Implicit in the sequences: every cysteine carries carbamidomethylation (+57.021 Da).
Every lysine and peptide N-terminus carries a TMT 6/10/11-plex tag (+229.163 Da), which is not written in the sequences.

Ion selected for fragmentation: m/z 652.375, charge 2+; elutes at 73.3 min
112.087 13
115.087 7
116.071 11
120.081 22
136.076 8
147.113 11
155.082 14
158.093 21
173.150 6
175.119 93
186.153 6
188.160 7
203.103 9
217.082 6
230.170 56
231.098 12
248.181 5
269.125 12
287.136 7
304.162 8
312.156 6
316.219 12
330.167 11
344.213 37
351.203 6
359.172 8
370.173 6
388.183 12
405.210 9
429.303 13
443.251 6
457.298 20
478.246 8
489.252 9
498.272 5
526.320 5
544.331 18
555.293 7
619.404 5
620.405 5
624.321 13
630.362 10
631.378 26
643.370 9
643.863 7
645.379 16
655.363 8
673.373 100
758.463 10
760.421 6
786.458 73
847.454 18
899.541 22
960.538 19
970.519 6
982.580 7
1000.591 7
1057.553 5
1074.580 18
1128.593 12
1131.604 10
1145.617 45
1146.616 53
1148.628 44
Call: NLSELLTER - near certain, 99%
Calculated mass: 1302.7346 Da; Cleavages seen: 8 of 8; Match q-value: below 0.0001; Measured neutral mass: 1302.735 Da; Order not shown by the fragments: none
Fragment annotation: {"immonium R-NH3": 112.087, "y1-NH3": 158.093, "y1": 175.119, "int(TE-CO)": 203.103, "int(SE)": 217.082, "cleaved tag": 230.170, "int(TE)": 231.098, "y2-NH3": 287.136, "y2": 304.162, "int(LSE-H2O)": 312.156, "a1": 316.219, "int(LSE)": 330.167, "b1": 344.213, "y3-NH3": 388.183, "y3": 405.210, "a2": 429.303, "int(LSEL)": 443.251, "b2": 457.298, "b3-H2O": 526.320, "b3": 544.331, "y5": 631.378, "precursor-H2O²⁺": 643.370, "precursor-NH3²⁺": 643.863, "a4": 645.379, "b4-H2O": 655.363, "b4": 673.373, "a5": 758.463, "y6": 760.421, "b5": 786.458, "y7": 847.454, "b6": 899.541, "y8": 960.538, "b7-H2O": 982.580, "b7": 1000.591}

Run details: Material from Drosophila melanogaster was analysed. Enzyme used for proteolysis: trypsin. Fragmented by HCD.